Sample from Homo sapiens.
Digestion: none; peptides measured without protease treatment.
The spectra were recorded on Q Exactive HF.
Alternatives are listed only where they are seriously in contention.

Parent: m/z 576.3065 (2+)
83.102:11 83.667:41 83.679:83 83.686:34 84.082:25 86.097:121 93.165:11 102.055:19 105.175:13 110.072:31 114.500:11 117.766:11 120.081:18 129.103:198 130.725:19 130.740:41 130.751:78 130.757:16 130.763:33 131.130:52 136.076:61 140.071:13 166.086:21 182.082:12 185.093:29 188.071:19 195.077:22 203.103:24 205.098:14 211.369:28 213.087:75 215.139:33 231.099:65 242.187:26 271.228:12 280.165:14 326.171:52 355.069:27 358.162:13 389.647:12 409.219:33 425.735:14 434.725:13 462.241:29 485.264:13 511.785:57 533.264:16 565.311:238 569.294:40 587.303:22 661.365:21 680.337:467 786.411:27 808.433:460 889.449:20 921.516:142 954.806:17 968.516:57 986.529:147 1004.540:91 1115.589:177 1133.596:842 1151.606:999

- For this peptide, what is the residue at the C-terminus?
  Phenylalanine, written F.

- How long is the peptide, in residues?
  It has 10 residues.

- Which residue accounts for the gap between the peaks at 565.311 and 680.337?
  Spacing 115.026 -> aspartate (D), residue mass 115.027.

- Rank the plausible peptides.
  1) ETIKDGVSRF (confidence 99%)

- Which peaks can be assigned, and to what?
  166.086 [y1 +F]; 409.219 [y3 +SR]; 565.311 [y5 +GV]; 680.337 [y6 +D]; 808.433 [y7 +K]; 921.516 [y8 +I]; 511.785 [y9^2 +T]; 231.099 [b2 +ET]; 587.303 [b5 +IKD]; 986.529 [b9]; 213.087 [b2-18]; 326.171 [b3-18]; 569.294 [b5-18]; 968.516 [b9-18]; 102.055 [a1]; 203.103 [a2]; 1151.606 [precursor]; 84.082 [Imm-K-17]; 86.097 [Imm-L/I]; 120.081 [Imm-F]

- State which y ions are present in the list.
  y1, y3, y5, y6, y7, y8 and y9.